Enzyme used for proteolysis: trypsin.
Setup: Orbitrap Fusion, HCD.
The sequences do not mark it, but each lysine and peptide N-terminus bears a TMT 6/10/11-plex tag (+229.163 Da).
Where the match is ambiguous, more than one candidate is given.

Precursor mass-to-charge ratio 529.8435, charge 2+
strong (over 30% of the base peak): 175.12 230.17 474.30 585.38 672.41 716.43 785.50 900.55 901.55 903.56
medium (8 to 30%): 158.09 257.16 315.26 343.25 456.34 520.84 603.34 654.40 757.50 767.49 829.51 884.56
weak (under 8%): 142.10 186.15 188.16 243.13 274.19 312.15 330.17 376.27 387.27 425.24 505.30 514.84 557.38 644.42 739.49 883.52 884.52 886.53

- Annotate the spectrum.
  175.12 [y1 +R], 274.19 [y2 +V], 387.27 [y3 +I], 474.30 [y4 +S], 603.34 [y5 +E], 716.43 [y6 +L], 343.25 [b1 +I], 456.34 [b2 +L], 585.38 [b3 +E], 672.41 [b4 +S], 785.50 [b5 +I], 884.56 [b6 +V], 158.09 [y1-NH3], 257.16 [y2-NH3], 654.40 [b4-H2O], 767.49 [b5-H2O], 315.26 [a1], 557.38 [a3], 644.42 [a4], 757.50 [a5], 520.84 [prec-H2O^2], 243.13 [internal LE], 312.15 [internal LES-H2O], 330.17 [internal LES], 230.17 [tag ion]

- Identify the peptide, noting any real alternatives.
  - ILESIVR (confident, 99%)